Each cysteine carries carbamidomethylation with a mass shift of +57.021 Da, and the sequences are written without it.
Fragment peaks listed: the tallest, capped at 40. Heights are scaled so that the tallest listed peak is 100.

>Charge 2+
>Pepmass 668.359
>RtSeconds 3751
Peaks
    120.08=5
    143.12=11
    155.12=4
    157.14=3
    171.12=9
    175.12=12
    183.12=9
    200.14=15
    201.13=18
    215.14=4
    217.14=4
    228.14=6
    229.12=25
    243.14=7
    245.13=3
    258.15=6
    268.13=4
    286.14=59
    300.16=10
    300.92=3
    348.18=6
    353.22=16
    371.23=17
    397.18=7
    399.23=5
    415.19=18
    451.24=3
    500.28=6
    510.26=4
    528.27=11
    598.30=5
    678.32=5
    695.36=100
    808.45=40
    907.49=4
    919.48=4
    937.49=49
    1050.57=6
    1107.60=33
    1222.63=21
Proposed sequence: IDGLELPFFER
Probability: 99%
PTMs: none | Intensity explained: 88% | Bond coverage: 9 of 10 | Species: Carnobacterium divergens | Measured neutral mass: 1334.703 Da | Order not shown by the fragments: F9-E10
Marked peaks:
  695.36 y5
  286.14 b3
  937.49 y7
  808.45 y6
  1107.60 y9
  229.12 b2
  1222.63 y10
  201.13 a2
  415.19 internal-DGLE
  371.23 a4
  175.12 y1
  143.12 internal-GL-CO
  528.27 b5
  300.16 internal-GLE
  171.12 internal-GL
  243.14 internal-LE
  500.28 a5
  348.18 y5++
  258.15 a3
  1050.57 y8
  399.23 b4
  598.30 y4
  120.08 Imm-F
  919.48 y7-H2O
  510.26 b5-H2O
  215.14 internal-LE-CO
  268.13 b3-H2O
  217.14 internal-PF-CO
  451.24 y3
  245.13 internal-PF

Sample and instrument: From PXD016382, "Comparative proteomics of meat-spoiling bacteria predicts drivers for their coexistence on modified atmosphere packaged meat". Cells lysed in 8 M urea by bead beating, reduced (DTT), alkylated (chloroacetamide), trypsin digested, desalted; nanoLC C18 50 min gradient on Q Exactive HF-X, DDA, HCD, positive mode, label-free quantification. Conditions of this sample: material: bacterial cells; medium: meat simulation medium; time: exponential growth phase. The digestion used trypsin. Mass spectrometer: Q Exactive HF-X. Fragmentation method: HCD.